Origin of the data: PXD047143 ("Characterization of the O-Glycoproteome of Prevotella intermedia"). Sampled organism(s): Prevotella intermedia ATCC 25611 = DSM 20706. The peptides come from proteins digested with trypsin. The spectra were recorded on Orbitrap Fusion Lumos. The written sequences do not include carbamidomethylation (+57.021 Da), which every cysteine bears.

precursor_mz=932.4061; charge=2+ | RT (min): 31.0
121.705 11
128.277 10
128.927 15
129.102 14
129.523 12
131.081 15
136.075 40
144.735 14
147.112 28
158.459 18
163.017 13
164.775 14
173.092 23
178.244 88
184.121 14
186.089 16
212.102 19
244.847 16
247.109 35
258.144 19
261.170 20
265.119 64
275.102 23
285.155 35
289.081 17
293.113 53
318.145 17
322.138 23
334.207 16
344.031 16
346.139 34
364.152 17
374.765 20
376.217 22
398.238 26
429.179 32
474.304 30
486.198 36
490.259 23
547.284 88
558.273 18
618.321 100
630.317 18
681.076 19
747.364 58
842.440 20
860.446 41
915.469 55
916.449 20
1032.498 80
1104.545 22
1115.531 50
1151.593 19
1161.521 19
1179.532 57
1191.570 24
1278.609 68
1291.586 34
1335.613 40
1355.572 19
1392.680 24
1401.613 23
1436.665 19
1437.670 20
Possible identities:
1. EYATGYM[+15.9949]GDLEAGGGTQK - 0.99
Mods: oxidation on M7; Precursor error: -0.9 ppm; Intensity explained: 52%; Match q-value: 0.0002; Observed mass: 1862.798 Da
Peak annotations:
147.112	y1 +K
376.217	y3 +TQ
490.259	y5 +GG
547.284	y6 +G
618.321	y7 +A
747.364	y8 +E
860.446	y9 +L
1032.498	y11 +GD
1179.532	y12 +M[+15.9949]
293.113	b2 +EY
364.152	b3 +A
129.102	y1-H2O
258.144	y2-NH3
842.440	y9-H2O
1115.531	y12-CH4SO
1161.521	y12-H2O
1335.613	y14-CH4SO
1436.665	y15-CH4SO
275.102	b2-H2O
346.139	b3-H2O
265.119	a2
173.092	internal-AT
186.089	internal-AGG
322.138	internal-TGY
136.075	immonium Y
1437.670	y15-CH4SO isotope
Probably co-isolated: SVNATLSSSYQHDVISR, charge 2, m/z 932.46; its peaks: y4 474.304, y9 1104.545, y10 1191.570, y11 1278.609